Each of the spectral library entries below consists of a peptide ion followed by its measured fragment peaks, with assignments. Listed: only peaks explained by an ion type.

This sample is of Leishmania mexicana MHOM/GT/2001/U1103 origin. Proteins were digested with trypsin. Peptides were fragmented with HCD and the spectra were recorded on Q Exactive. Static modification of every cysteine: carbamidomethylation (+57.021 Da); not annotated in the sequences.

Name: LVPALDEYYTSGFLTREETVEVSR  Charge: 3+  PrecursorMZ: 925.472
185.165[821] [a2]
213.160[242] [b2]
229.118[108] [int. LD]
245.077[105] [int. DE]
245.128[237] [y2-NH3]
262.153[96] [y2]
282.180[668] [int. PAL]
299.138[101] [int. YY-CO]
327.132[88] [int. YY]
358.160[127] [int. LDE]
361.219[515] [y3]
397.207[743] [int. PALD]
408.140[91] [int. DEY]
526.250[328] [int. PALDE]
689.314[88] [int. PALDEY]
690.378[328] [y6]
805.418[217] [y14(2+)]
819.423[118] [y7]
855.943[418] [y15(2+)]
937.464[1000] [y16(2+)]
948.463[220] [y8]
1018.995[785] [y17(2+)]
1074.512[200] [y18-H2O(2+)]
1083.523[918] [y18(2+)]
1087.537[111] [y9-NH3]
1132.532[89] [y19-NH3(2+)]
1141.037[999] [y19(2+)]
1188.584[241] [y10-NH3]
1197.580[917] [y20(2+)]
1233.101[593] [y21(2+)]
1281.636[916] [y22(2+)]
1301.680[101] [y11-NH3]
1693.842[110] [y15-NH3]
Assignment confidence: secure, 99%

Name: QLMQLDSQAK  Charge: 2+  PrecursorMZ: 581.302
200.139[61] [y2-H2O]
201.123[169] [y2-NH3]
214.155[1000] [a2]
216.098[318] [int. SQ]
218.150[433] [y2]
224.139[581] [b2-H2O]
225.123[210] [b2-NH3]
229.118[107] [int. LD]
242.150[311] [b2]
260.107[515] [int. MQ]
287.134[109] [int. SQA]
313.115[128] [int. DSQ-H2O]
328.199[126] [y3-H2O]
329.182[297] [y3-NH3]
331.125[143] [int. DSQ]
346.208[121] [y3]
355.178[187] [b3-H2O]
356.163[389] [b3-NH3]
357.179[93] [int. QLD]
373.191[271] [b3]
386.204[62] [y7-H2O(2+)]
402.163[126] [int. DSQA]
433.241[869] [y4]
444.211[168] [int. QLDS]
483.237[263] [b4-H2O]
530.258[140] [y5-H2O]
548.268[721] [y5]
572.291[122] [precursor-H2O(2+)]
596.322[66] [b5-H2O]
661.352[845] [y6]
711.350[315] [b6-H2O]
771.395[130] [y7-H2O]
772.384[589] [y7-NH3]
789.410[320] [y7]
798.379[61] [b7-H2O]
903.430[180] [y8-NH3]
920.450[561] [y8]
Assignment confidence: secure, 99%

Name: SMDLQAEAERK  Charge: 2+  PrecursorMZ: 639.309
191.085[489] [a2]
219.080[376] [b2]
334.106[833] [b3]
503.294[211] [y4]
632.329[101] [y5]
703.364[1000] [y6]
814.403[170] [y7-NH3]
831.427[428] [y7]
944.514[104] [y8]
1059.537[276] [y9]
Assignment confidence: secure, 99%